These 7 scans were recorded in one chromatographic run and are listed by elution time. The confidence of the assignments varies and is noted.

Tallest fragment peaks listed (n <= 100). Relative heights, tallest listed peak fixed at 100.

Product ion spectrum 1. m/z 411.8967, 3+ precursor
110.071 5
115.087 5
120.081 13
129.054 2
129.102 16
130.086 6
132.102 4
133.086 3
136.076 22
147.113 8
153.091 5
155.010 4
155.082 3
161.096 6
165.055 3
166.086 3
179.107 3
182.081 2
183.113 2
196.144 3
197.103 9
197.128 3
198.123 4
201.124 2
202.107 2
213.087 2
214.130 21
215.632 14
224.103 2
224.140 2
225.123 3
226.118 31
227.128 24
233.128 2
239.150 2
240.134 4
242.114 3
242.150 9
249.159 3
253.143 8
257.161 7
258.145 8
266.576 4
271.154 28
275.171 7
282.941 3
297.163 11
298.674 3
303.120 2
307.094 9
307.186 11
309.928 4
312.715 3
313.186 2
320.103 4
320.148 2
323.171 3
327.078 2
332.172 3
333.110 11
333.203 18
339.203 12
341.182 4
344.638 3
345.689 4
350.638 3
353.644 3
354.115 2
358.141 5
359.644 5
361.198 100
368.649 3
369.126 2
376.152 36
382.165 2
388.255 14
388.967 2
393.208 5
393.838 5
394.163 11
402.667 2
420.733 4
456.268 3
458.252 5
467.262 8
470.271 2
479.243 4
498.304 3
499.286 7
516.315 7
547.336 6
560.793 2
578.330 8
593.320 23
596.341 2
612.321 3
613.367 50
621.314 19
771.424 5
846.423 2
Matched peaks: y1 +K (147.113), y2 +Q (275.171), y3 +I (388.255), y4 +Q (516.315), y5 +P (613.367), y5 2+ (307.186), b2 +GR (214.130), b3 +F (361.198), b4 +P (458.252), b5 +Y (621.314), b7 +PQ (846.423), y1-H2O (129.102), y1-NH3 (130.086), y2-H2O (257.161), y2-NH3 (258.145), y4-H2O (498.304), y4-NH3 (499.286), y5-NH3 (596.341), y5-NH3 2+ (298.674), b2-NH3 (197.103), a3 (333.203), a5 (593.320), internal PQ-CO (198.123), internal PQ (226.118), internal QI (242.150), internal PQI (339.203), internal PQIQ (467.262), imm(F) (120.081), imm(Y) (136.076)
Sequence: GRFPYPQIQK
Confidence: 0.99
Also possible: n/a
Chemical formula: C58H88N16O14
Precursor error: +1.4 ppm
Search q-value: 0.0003
Order not shown by the fragments: G1-R2

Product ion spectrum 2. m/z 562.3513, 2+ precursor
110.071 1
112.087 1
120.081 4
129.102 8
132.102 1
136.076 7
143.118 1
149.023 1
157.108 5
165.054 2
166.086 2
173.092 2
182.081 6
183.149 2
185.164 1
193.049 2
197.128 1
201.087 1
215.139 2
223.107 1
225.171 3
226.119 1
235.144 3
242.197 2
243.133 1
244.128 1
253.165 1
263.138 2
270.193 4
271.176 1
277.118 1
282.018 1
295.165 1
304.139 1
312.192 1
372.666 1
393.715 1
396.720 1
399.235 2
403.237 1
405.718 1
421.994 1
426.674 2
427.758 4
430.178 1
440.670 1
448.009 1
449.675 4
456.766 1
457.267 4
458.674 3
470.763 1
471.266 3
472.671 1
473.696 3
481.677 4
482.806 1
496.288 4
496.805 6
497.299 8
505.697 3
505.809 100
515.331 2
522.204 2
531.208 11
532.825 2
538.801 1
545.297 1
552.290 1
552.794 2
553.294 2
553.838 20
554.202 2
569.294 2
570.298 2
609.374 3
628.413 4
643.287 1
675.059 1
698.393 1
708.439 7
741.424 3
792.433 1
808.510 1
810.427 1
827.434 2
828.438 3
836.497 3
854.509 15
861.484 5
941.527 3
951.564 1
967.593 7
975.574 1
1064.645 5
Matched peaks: no ion series assigned
Sequence: not identified

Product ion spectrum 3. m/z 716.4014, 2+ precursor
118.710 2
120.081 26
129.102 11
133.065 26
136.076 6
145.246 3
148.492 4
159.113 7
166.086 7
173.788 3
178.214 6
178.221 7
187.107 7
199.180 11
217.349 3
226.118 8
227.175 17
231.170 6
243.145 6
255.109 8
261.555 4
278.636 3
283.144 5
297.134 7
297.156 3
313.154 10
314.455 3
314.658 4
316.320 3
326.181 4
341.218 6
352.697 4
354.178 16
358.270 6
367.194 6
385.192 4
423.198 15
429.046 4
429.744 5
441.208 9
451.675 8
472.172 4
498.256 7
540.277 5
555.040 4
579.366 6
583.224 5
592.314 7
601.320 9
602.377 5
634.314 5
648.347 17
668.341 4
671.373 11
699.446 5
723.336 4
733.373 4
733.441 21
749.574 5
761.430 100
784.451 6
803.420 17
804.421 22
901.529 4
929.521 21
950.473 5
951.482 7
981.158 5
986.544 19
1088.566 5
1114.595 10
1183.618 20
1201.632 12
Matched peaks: y2 +VL (231.170), y7 (671.373), y8 +L (784.451), b5 (648.347), b6 +L (761.430), b7 2+ +P (429.744), b8 +A (929.521), b9 +G (986.544), b10 +Q (1114.595), b11 +S (1201.632), b11 2+ (601.320), b11-H2O (1183.618), b11-H2O 2+ (592.314), a6 (733.441), a8 (901.529), internal PAG (226.118), internal PAGQ (354.178), internal PAGQS (441.208), internal PAGQSV (540.277), imm(Y) (136.076)
Sequence: RNITYLPAGQSVL
Confidence: 0.99
Also possible: n/a
Chemical formula: C64H106N18O19
Precursor error: +0.1 ppm
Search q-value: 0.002
Order not shown by the fragments: R1-Y5, V12-L13

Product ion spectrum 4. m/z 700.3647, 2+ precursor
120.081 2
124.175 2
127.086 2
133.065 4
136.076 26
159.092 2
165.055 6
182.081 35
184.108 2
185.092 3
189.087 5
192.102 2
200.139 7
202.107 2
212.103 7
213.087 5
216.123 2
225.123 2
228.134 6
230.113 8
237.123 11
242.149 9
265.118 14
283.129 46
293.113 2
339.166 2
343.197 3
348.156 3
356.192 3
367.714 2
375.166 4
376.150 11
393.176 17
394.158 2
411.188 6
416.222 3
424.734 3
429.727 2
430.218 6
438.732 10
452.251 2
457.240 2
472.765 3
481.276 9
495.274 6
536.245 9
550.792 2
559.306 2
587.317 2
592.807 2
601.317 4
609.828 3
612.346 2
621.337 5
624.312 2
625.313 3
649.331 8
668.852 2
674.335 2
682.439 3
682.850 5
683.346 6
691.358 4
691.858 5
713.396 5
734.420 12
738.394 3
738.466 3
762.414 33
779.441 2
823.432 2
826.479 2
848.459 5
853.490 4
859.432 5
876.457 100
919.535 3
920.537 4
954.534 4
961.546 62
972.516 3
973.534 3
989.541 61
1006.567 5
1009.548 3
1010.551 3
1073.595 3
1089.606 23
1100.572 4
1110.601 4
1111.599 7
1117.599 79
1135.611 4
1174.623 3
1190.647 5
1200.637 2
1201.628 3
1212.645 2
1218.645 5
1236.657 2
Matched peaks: y1 +Y (182.081), y2 +T (283.129), y3 +Q (411.188), y9 (1135.611), y10 +T (1236.657), b2 +YT (265.118), b4 +DR (536.245), b5 +L (649.331), b6 +L (762.414), b7 +N (876.457), b7 2+ (438.732), b8 +I (989.541), b8 2+ (495.274), b9 +Q (1117.599), b9 2+ (559.306), b10 +T (1218.645), b10 2+ (609.828), y3-H2O (393.176), y3-NH3 (394.158), b7-NH3 (859.432), b7-H2O 2+ (429.727), b7-NH3 2+ (430.218), b8-NH3 (972.516), b9-NH3 (1100.572), b9-NH3 2+ (550.792), b10-H2O (1200.637), b10-NH3 (1201.628), b10-NH3 2+ (601.317), a2 (237.123), a5 (621.337), a6 (734.420), a7 (848.459), a8 (961.546), a9 (1089.606), a10 (1190.647), precursor-H2O 2+ (691.358), internal LN-CO (200.139), internal QT-H2O (212.103), internal LN (228.134), internal QT (230.113), internal IQ (242.149), internal IQT (343.197), internal NIQ (356.192), internal NIQT (457.240), imm(Y) (136.076), precursor-H2O 2+ iso1 (691.858)
Sequence: YTDRLLNIQTY
Confidence: 0.99
Also possible: n/a
Chemical formula: C63H98N16O20
Precursor error: +0.4 ppm
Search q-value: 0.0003
Order not shown by the fragments: D3-R4

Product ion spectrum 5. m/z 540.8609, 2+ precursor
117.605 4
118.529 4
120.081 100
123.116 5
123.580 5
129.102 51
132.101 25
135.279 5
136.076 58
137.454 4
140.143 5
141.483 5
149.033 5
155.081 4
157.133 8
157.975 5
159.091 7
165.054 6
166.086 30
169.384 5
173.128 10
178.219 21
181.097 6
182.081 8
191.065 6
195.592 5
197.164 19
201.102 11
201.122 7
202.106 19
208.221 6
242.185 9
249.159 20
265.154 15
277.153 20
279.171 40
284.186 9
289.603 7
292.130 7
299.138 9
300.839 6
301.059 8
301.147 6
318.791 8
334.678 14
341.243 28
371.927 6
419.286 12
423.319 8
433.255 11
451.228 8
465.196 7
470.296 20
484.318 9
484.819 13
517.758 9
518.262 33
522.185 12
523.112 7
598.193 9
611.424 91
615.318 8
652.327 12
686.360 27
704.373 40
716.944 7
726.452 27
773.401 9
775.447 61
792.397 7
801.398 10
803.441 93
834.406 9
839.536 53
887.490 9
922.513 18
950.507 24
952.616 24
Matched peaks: y1 +I (132.101), y5 (611.424), y6 +D (726.452), y7 +L (839.536), y8 +L (952.616), b2 +KL (242.185), b4 +LD (470.296)
Sequence: KLLDPLLRI
Confidence: 0.99
Also possible: n/a
Chemical formula: C51H93N13O12
Precursor error: +0.5 ppm
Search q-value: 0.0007
Order not shown by the fragments: P5-R8

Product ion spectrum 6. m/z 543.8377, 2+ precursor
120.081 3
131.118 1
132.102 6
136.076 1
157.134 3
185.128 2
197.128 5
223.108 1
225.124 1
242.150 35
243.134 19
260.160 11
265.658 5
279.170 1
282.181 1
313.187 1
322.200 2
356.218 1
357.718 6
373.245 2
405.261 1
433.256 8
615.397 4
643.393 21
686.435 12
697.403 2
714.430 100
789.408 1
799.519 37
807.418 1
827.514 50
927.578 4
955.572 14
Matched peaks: y1 +I (132.102), y2 +Q (260.160), y3 +I (373.245), b3 +RLY (433.256), b4 2+ +P (265.658), b5 +L (643.393), b5 2+ (322.200), b6 +A (714.430), b6 2+ (357.718), b7 +I (827.514), b8 +Q (955.572), y2-H2O (242.150), y2-NH3 (243.134), y3-NH3 (356.218), b6-NH3 (697.403), a3 (405.261), a5 (615.397), a6 (686.435), a7 (799.519), a8 (927.578), internal LA-CO (157.134), internal LA (185.128), internal PLA (282.181), internal AIQ (313.187), imm(Y) (136.076)
Sequence: RLYPLAIQI
Confidence: 0.99
Also possible: n/a
Chemical formula: C52H87N13O12
Precursor error: +1.0 ppm
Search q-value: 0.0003
Order not shown by the fragments: R1-Y3

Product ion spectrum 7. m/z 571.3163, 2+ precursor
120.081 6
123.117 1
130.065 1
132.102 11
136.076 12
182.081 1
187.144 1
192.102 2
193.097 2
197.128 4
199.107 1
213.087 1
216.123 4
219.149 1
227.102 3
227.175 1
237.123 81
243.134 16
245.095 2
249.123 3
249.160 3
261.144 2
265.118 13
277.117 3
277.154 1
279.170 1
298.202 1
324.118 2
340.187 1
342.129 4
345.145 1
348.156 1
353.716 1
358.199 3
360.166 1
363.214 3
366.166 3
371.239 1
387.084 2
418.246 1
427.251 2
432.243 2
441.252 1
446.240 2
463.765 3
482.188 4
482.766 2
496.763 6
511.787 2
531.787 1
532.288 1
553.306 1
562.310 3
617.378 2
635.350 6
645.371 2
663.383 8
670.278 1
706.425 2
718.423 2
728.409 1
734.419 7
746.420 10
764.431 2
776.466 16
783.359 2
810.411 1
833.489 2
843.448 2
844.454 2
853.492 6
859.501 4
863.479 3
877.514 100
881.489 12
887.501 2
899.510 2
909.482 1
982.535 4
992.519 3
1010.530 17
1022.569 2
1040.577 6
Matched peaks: y1 +L (132.102), y2 +E (261.144), y5 +RVF (663.383), y6 +L (776.466), y7 +T (877.514), y8 +Y (1040.577), b2 +TY (265.118), b3 +T (366.166), b5 +LR (635.350), b6 +V (734.419), b7 +F (881.489), b7 2+ (441.252), b8 +E (1010.530), y2-H2O (243.134), y5-H2O (645.371), y7-H2O (859.501), y8-H2O (1022.569), y8-H2O 2+ (511.787), b3-H2O (348.156), b7-H2O (863.479), b7-H2O 2+ (432.243), b8-H2O (992.519), b8-H2O 2+ (496.763), a2 (237.123), a6 (706.425), a7 (853.492), a8 (982.535), precursor-H2O 2+ (562.310), internal FE-CO (249.123), internal FE (277.117), internal TLR (371.239), internal RVFE (532.288), imm(F) (120.081), imm(Y) (136.076)
Sequence: TYTLRVFEL
Confidence: 0.99
Also possible: n/a
Chemical formula: C54H84N12O15
Precursor error: +0.1 ppm
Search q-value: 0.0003
Order not shown by the fragments: none

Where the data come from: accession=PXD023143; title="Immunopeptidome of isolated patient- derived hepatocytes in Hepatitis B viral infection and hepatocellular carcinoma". This sample is of Homo sapiens origin. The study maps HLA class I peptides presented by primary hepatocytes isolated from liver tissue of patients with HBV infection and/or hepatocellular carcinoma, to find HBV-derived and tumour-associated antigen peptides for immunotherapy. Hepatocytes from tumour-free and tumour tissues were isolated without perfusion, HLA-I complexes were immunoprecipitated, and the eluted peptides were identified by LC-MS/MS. Experimental condition: extract: HLA-I bound peptides (immunoprecipitation). Measurement was carried out with no protease digestion. Instrument used: Orbitrap Fusion Lumos. Fragmentation used: HCD.